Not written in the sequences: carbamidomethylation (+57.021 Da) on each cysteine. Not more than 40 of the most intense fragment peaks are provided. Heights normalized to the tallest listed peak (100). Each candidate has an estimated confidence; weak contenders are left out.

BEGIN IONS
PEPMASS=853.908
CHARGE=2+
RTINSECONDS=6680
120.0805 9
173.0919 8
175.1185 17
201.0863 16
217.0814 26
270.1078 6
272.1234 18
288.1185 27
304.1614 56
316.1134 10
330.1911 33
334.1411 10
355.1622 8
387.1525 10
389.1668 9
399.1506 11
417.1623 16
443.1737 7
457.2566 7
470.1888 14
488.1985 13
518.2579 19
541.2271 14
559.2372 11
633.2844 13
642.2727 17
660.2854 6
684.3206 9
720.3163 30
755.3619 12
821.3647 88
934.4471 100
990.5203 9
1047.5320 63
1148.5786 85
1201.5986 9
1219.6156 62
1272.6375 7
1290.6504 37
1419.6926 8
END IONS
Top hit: TDAEAATLITSDVDER
Probability: 0.99
Mods: none; Calculated mass: 1705.8006 Da; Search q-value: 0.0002; Protein's organism: Mycobacterium tuberculosis; Observed mass: 1705.801 Da
Assigned peaks: AT internal (173.0919), y1 (175.1185), AE internal (201.0863), b2 (217.0814), b3-H2O (270.1078), AEA internal (272.1234), b3 (288.1185), y2 (304.1614), DAE internal (316.1134), DAEA internal (387.1525), a4 (389.1668), b4-H2O (399.1506), b4 (417.1623), b5-H2O (470.1888), b5 (488.1985), y4 (518.2579), b6-H2O (541.2271), b6 (559.2372), y5 (633.2844), b7-H2O (642.2727), b7 (660.2854), y6 (720.3163), b8-H2O (755.3619), y7 (821.3647), y8 (934.4471), y9 (1047.5320), y10 (1148.5786), y11-H2O (1201.5986), y11 (1219.6156), y12-H2O (1272.6375), y12 (1290.6504), y13 (1419.6926)

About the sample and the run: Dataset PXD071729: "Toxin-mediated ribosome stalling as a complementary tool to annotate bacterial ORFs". Origin (species): Mycobacterium tuberculosis H37Rv. Proteolysis was carried out with trypsin. Data were collected on Orbitrap Eclipse.